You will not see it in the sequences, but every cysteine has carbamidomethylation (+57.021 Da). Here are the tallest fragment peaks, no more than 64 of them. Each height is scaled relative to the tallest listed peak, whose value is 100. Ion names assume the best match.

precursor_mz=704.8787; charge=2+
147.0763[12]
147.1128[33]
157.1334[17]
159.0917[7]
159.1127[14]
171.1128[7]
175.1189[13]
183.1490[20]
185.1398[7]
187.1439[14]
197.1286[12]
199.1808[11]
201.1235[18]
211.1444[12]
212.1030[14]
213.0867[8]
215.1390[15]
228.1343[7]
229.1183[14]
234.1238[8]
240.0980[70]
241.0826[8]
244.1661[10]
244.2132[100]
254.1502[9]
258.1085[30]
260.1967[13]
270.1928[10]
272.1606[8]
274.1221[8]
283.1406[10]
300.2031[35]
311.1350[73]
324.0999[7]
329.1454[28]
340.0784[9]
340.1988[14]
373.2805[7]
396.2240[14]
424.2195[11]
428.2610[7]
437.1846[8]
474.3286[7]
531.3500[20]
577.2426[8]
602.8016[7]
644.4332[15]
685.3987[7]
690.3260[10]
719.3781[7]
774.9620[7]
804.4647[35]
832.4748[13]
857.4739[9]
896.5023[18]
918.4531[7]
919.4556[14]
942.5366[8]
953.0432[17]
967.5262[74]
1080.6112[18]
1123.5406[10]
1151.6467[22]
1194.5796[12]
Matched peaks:
y1 147.1128
y2 260.1967
y3 373.2805
y4 474.3286
y5 531.3500
y6 644.4332
y7 804.4647
y8 967.5262
y9 1080.6112
y10 1151.6467
b2 258.1085
b3 329.1454
b2-H2O 240.0980
b2-NH3 241.0826
b3-H2O 311.1350
b4-H2O 424.2195
IG internal 171.1128
TI-CO internal 187.1439
TI-H2O internal 197.1286
TI internal 215.1390
IGT-H2O internal 254.1502
IGT internal 272.1606
CI internal 274.1221
YC internal 324.0999
IYC internal 437.1846
Ranking:
* EQAIYCIGTIIK, 99%
Mods: only the fixed ones; Chemical formula: C63H105N15O19S; Precursor mass error: -0.2 ppm; Bond coverage: 10 of 11; Protein: Putative transcription enhancer protein (EHI_140650, C4M3N7); Protein positions: 570-581; Precursor neutral mass: 1407.743 Da; Order not shown by the fragments: E1-Q2

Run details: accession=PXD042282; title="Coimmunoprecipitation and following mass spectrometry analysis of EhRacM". The sample was taken from Entamoeba histolytica HM-1:IMSS. Peptides were produced with trypsin as the protease. The experiment used Orbitrap Fusion Lumos as its mass spectrometer.